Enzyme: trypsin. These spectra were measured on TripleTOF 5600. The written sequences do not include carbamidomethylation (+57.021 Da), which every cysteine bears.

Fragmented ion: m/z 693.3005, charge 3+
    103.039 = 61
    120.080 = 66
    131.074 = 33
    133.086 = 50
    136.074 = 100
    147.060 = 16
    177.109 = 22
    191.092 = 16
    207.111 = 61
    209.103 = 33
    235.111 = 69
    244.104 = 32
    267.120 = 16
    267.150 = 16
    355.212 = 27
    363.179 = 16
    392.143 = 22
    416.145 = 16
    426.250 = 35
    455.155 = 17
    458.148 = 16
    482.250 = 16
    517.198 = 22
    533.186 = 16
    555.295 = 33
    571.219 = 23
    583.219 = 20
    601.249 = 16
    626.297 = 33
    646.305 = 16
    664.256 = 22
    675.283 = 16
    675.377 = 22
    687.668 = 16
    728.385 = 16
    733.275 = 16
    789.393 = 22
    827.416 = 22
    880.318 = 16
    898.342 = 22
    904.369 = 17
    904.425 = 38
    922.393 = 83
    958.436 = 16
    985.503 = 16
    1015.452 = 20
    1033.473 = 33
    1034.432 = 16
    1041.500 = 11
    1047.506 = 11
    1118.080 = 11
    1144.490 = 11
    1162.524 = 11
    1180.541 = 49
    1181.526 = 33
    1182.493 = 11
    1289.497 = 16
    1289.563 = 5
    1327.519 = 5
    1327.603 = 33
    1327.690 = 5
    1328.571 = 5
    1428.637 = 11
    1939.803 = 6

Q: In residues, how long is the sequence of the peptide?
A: It has 18 residues.

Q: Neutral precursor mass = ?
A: The neutral mass is 2076.880 Da, from (m/z − 1.00728) × 3.

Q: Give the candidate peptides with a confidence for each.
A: YAGDQDTFFEDYAEAHAK
Posterior probability: 0.99
Lower-ranked matches: n/a

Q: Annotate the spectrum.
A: 355.212 is y3; 426.250 is y4; 555.295 is y5; 789.393 is y7; 904.425 is y8; 1033.473 is y9; 1180.541 is y10; 1327.603 is y11; 1428.637 is y12; 922.393 is y16(2+); 235.111 is b2; 1289.497 is b11; 1015.452 is y9-H2O; 1162.524 is y10-H2O; 517.198 is b5-H2O; 733.275 is b7-H2O; 207.111 is a2; 209.103 is int. AH; 416.145 is int. GDQD; 120.080 is Imm-F; 136.074 is Imm-Y

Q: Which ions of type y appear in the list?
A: y3, y4, y5, y7, y8, y9, y10, y11, y12 and y16.

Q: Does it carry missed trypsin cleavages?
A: Missed cleavages: none.

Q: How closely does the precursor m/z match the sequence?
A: From the calculated m/z, 693.2973, an error of +4.6 ppm follows.

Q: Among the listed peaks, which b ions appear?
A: b2 and b11.